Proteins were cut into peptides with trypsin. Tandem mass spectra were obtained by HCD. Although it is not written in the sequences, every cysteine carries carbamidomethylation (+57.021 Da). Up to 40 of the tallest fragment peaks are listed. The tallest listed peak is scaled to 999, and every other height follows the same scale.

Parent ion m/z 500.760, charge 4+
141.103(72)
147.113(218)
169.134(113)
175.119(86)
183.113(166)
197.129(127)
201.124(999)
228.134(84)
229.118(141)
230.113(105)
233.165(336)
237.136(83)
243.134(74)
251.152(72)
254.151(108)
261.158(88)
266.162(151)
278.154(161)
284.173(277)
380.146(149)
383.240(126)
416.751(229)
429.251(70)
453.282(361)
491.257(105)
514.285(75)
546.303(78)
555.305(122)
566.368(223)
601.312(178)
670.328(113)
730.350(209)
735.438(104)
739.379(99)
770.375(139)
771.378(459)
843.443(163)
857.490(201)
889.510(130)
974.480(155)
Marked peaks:
y_1	147.11
y_2-H2O	266.16
y_2	284.17
y_3	383.24
b_5	453.28
y_4	514.29
b_6	566.37
y_5	601.31
y_6	730.35
y_7	843.44
y_8	974.48
Sequence: AGKPVICATQMLESMVHK (confident)
Formula: C85H146N24O25S3
Matched intensity: 31%
Bonds covered: 10 of 17